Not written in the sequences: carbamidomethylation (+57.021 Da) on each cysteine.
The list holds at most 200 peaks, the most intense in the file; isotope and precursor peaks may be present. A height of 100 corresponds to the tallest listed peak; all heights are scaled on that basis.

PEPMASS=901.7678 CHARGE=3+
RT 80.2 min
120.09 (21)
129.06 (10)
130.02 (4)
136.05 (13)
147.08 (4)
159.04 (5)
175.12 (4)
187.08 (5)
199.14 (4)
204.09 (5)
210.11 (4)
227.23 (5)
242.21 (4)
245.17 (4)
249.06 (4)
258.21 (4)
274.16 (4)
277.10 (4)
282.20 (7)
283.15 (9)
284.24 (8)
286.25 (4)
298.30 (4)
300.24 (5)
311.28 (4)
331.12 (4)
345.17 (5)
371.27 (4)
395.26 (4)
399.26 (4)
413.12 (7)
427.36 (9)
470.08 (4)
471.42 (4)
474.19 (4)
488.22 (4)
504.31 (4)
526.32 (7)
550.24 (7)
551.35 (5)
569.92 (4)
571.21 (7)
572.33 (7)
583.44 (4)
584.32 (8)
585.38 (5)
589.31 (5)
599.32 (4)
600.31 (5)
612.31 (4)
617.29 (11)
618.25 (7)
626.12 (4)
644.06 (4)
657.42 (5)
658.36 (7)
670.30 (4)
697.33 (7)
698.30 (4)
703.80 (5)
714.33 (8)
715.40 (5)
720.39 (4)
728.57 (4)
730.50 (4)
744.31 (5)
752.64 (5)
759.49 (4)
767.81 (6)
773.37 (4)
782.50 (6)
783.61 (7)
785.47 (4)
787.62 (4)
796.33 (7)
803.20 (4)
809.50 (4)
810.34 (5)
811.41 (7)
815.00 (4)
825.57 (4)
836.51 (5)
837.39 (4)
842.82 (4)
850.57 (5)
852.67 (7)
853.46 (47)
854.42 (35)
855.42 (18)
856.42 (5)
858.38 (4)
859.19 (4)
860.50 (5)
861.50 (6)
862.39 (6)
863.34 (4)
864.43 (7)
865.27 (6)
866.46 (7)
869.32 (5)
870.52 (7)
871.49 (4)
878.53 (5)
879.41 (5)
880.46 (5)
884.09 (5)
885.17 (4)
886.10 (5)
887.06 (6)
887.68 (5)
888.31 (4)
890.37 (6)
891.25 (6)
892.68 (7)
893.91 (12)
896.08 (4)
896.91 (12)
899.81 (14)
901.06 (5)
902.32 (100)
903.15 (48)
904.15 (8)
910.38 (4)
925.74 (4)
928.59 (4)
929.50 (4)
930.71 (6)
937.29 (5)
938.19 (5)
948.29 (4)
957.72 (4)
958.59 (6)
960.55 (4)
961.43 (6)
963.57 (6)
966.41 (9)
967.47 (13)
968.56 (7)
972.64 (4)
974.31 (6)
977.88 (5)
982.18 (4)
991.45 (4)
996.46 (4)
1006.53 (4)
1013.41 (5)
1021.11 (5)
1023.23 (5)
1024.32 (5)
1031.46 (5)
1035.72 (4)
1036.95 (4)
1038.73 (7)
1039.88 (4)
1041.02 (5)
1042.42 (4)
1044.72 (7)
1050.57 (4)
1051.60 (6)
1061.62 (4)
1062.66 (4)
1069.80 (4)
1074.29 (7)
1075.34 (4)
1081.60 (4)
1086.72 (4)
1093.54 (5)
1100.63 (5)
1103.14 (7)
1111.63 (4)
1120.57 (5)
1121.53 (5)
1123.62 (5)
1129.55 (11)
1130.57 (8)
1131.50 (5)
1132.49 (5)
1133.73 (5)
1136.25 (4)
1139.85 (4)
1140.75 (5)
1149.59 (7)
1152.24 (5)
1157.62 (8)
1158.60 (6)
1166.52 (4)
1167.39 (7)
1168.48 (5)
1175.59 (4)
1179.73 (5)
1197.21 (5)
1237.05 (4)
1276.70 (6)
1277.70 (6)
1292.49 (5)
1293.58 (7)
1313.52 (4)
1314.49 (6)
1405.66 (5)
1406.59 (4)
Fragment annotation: y1 +R = 175.12 | y3 +GI = 345.17 | y4 +E = 474.19 | y5 +P = 571.21 | y8 +PGQ = 853.46 | y9 +L = 966.41 | y11 +FY = 1276.70 | b2 +CL = 274.16 | b3 +G = 331.12 | b11 = 1167.39 | b12 +F = 1314.49 | b13++ +L = 714.33 | y10 or y20++ = 1129.55 | immonium F = 120.09 | immonium Y = 136.05 | b11 iso1 = 1168.48 | y11 iso1 = 1277.70
Possible identities: {"CLGN[Deamidated]GN[Deamidated]PPPEEFLFYLPGQPEGIR": 0.70, "CLGN[Deamidated]GNPPPEEFLFYLPGQPEGIR picked at isotope +1": 0.15, "something unlisted": 0.15}
The extra dalton could be deamidation or an isotope peak.

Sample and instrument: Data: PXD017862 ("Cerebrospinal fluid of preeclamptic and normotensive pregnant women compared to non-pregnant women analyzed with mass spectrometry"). The sample comes from Homo sapiens. Sample details: material: cerebrospinal fluid; clinical group: non-pregnant. Protein cleavage by trypsin. The peptide ions were fragmented by HCD; the mass spectrometer was Orbitrap Fusion Lumos. Expect fragment mass errors of up to 0.5 m/z.